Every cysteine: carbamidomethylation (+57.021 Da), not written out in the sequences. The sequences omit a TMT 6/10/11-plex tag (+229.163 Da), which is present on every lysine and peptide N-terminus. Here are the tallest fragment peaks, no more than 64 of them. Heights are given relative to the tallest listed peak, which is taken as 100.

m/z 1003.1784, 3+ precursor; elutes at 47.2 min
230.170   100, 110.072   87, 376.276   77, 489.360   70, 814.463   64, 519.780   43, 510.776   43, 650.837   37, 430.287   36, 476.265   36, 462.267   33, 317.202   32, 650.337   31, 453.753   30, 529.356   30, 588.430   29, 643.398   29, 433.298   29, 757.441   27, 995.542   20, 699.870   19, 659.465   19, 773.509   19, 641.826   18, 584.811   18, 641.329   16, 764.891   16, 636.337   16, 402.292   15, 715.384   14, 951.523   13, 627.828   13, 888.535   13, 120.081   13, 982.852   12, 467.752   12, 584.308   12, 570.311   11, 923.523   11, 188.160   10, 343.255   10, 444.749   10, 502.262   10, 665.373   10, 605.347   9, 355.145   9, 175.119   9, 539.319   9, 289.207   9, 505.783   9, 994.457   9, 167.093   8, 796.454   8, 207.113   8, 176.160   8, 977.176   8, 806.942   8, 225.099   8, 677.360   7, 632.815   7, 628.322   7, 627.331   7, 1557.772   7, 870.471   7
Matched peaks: 376.276 is y1, 489.360 is y2, 588.430 is y3, 659.465 is y4, 773.509 is y5, 888.535 is y6, 317.202 is b1, 430.287 is b2, 529.356 is b3, 643.398 is b4, 757.441 is b5, 814.463 is b6, 951.523 is b7, 476.265 is b7++, 519.780 is b8++, 650.337 is b10++, 699.870 is b11++, 796.454 is b6-H2O, 467.752 is b7-NH3++, 510.776 is b8-H2O++, 584.308 is b9-H2O++, 641.329 is b10-H2O++, 641.826 is b10-NH3++, 289.207 is a1, 402.292 is a2, 923.523 is a7, 225.099 is HS internal, 110.072 is H immonium, 120.081 is F immonium, 230.170 is tag ion, 650.837 is b10++ isotope
Call: SIVNNGHSFNVEFDDSQDNAVLK - near certain, 99%
Elemental formula: C125[13C]8H205N33[15N]2O44
Monoisotopic mass: 3006.5089 Da
Intensity explained: 71%
Cleavages seen: 16 of 22
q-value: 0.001
Precursor neutral mass: 3006.513 Da

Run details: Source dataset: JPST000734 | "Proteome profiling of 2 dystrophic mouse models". The sample analysed here came from Mus musculus. Recorded for this sample: strain: C57BL/6 background; material: tibialis anterior muscle; health: mixed: healthy and Duchenne muscular dystrophy models; time: 80 weeks of age; multiplexed genotypes: wild type, mdx, mdx52 (3 mice each); fraction: IEF fraction 36. The peptides result from digestion with trypsin. Instrument and fragmentation method: Q Exactive, HCD.